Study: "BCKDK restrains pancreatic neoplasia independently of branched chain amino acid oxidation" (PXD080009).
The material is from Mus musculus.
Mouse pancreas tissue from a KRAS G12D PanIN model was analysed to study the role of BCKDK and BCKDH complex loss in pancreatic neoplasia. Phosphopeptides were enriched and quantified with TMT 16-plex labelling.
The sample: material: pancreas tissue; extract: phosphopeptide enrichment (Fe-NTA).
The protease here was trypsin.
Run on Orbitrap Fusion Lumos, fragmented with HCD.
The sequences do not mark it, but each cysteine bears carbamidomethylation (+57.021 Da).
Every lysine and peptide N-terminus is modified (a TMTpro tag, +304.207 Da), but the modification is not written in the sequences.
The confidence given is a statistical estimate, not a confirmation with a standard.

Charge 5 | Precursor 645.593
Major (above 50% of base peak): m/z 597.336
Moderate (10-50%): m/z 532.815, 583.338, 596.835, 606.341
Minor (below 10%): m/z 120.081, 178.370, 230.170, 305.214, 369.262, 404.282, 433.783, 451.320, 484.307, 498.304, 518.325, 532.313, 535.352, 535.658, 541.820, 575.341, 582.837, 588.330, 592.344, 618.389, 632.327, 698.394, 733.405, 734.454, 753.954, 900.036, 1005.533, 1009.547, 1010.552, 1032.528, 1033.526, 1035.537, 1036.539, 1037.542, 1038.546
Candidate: DIAEIIKDIHNLEDIKK (confidence 0.90)
Modifications: only the fixed ones; Molecular formula: C121[13C]28H251N27[15N]8O41; Matched intensity: 6%; Observed mass: 3222.929 Da; Order not shown by the fragments: D1-E4, I5-D8, N11-K16
Explained peaks: 451.32 y1, 734.45 y7++, 535.66 y8+++, 733.41 b4, 753.95 b8++, 305.21 intact tag